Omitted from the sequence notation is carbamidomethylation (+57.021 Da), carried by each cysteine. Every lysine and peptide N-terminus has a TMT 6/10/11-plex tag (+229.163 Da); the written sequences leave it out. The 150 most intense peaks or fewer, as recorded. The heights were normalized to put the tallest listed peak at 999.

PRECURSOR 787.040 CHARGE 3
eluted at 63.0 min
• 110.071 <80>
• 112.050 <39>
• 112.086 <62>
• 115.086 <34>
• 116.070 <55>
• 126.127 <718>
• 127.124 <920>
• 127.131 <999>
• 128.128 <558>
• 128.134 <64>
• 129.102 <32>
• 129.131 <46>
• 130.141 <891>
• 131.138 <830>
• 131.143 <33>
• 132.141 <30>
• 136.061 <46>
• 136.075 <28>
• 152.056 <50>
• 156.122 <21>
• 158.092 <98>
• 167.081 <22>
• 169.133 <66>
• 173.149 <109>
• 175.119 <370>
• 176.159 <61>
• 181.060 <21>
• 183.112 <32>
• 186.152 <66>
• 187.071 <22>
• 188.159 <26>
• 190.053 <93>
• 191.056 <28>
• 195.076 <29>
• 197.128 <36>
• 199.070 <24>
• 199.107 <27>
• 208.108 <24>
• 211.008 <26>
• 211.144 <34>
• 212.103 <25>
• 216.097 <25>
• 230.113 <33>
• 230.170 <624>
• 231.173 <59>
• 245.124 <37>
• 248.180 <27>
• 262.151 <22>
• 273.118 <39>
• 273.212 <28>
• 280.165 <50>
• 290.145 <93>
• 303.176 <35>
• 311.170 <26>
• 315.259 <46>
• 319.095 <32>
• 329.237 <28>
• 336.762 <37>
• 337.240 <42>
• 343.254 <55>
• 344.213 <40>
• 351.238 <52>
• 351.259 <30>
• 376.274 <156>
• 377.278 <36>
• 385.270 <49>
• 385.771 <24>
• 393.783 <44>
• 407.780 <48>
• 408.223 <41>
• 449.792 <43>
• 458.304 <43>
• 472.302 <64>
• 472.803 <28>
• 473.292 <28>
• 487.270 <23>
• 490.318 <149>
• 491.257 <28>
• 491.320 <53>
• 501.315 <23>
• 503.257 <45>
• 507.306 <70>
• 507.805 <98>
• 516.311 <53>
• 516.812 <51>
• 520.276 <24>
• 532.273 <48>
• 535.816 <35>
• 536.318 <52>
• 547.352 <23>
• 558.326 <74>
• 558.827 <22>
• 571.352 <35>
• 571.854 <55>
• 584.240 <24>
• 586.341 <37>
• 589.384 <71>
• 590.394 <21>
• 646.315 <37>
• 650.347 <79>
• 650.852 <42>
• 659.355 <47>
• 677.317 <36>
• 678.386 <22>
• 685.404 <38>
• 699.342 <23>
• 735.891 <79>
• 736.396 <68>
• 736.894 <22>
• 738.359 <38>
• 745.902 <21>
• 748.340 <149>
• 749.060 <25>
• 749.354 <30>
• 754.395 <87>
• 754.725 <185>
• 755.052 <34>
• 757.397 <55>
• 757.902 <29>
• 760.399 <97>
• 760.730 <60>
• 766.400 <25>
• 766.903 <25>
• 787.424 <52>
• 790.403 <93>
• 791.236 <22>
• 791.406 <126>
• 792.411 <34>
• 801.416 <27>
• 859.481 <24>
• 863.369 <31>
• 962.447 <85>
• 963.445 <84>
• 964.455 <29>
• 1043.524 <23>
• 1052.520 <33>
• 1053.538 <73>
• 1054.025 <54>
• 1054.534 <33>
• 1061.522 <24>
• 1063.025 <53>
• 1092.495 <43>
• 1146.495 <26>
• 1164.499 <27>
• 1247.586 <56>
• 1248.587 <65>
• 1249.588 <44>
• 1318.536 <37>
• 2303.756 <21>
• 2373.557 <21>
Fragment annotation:
- 175.119: y1
- 290.145: y2
- 532.273: y4
- 748.340: y6
- 863.369: y7
- 962.447: y8
- 344.213: b1
- 351.238: b2++
- 407.780: b3++
- 472.302: b4++
- 558.326: b6++
- 699.342: b8++
- 158.092: y1-NH3
- 273.118: y2-NH3
- 1146.495: y10-H3PO4
- 1318.536: y12-H3PO4
- 650.347: b8-H3PO4++
- 757.397: b10-H3PO4++
- 112.086: imm(R-NH3)
- 230.170: intact tag
- 126.127: reporter ion
- 127.124: reporter ion
- 127.131: reporter ion
- 128.128: reporter ion
- 128.134: reporter ion
- 129.131: reporter ion
- 130.141: reporter ion
- 131.138: reporter ion
- 131.143: reporter ion
- 132.141: reporter ion iso1
- 231.173: intact tag iso1
- 472.803: b4++ iso1
- 558.827: b6++ iso1
- 650.852: b8-H3PO4++ iso1
- 757.902: b10-H3PO4++ iso1
- 963.445: y8 iso1
- 964.455: y8 iso2
Call: NKLEGDS(ph)DVDSELEDR - high, 99%
Modified residues: phosphorylation on S7
Monoisotopic mass: 2358.0994 Da
Matched intensity: 60%
Cleavages seen: 11 of 15
Protein's organism: Homo sapiens
Stretches of unproven order: G5-D6, S7-D8, S11-E12, L13-E14

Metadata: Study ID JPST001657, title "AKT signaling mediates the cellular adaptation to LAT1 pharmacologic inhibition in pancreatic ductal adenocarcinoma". Derived from Homo sapiens. Digestion: trypsin. MS used: Q Exactive.